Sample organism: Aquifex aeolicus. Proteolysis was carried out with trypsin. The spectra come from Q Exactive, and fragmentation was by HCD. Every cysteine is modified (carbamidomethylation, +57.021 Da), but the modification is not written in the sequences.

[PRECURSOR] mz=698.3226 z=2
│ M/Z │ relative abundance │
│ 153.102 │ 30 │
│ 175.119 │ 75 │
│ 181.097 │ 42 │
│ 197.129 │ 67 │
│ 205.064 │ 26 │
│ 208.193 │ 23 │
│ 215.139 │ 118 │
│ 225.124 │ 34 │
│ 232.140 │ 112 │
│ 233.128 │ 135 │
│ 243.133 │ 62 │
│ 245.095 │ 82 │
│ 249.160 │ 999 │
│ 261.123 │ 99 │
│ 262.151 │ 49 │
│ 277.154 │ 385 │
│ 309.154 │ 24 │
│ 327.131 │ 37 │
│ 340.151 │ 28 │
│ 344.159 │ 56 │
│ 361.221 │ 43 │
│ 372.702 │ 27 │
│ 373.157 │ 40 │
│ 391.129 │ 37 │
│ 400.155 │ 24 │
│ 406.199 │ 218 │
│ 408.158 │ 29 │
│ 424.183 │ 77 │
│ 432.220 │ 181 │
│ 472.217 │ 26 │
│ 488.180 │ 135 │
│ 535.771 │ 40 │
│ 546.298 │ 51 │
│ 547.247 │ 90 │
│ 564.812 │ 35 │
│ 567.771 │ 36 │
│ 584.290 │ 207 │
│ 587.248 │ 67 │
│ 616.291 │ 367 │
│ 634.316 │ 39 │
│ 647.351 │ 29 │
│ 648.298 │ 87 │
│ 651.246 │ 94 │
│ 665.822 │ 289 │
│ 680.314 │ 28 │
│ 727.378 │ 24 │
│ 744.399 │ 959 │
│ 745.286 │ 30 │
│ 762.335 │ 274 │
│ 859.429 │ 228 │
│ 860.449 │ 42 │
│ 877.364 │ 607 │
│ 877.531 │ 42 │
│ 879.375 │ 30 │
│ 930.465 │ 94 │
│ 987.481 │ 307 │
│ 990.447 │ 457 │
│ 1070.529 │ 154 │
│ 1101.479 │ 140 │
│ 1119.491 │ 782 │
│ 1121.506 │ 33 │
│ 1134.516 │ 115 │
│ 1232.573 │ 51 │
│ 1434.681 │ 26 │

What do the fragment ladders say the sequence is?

The precursor is at m/z 698.3226, its charge is 2+, and its neutral mass is 1394.631 Da.

y ladder, read from the C-terminal end, beginning with water plus a proton (19.018):
y1 175.119: +156.101 = R
y2 232.140: +57.021 = G
y4 432.220: +200.080 = a mass that would fit A + E
y5 547.247: +115.027 = D
y6 648.298: +101.051 = T
y7 762.335: +114.037 = N
y8 877.364: +115.029 = D
y9 990.447: +113.083 = L/I
y10 1119.491: +129.044 = E
y11 1232.573: +113.082 = L/I
From the last y ion to the whole peptide (MH+): 163.06 = Y

Starting from a proton (1.007), the b series reads from the N-terminus:
b2 277.154: +276.147 = a mass that would fit L/I + Y
b3 406.199: +129.045 = E

What the steps support is YLELDNTD[200.080]GR; they leave the rest open. Each L may be isoleucine.

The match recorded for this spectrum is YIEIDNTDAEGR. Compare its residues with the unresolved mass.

200.080 = AE (calculated 200.080)
Peptide mass: 1394.631 Da (calculated).

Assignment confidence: very strong
Explained peaks: y1+ at 175.119 | y2+ at 232.140 | y4+ at 432.220 | y5+ at 547.247 | y6+ at 648.298 | y7+ at 762.335 | y8+ at 877.364 | y9+ at 990.447 | y10+ at 1119.491 | y11+ at 1232.573 | b2+ at 277.154 | b3+ at 406.199 | y3-NH3+ at 344.159 | y7-NH3++ at 373.157 | y10-H2O+ at 1101.479 | b5-H2O+ at 616.291 | a2+ at 249.160 | internal IE-CO at 215.139 | internal IE-H2O at 225.124 | internal IE at 243.133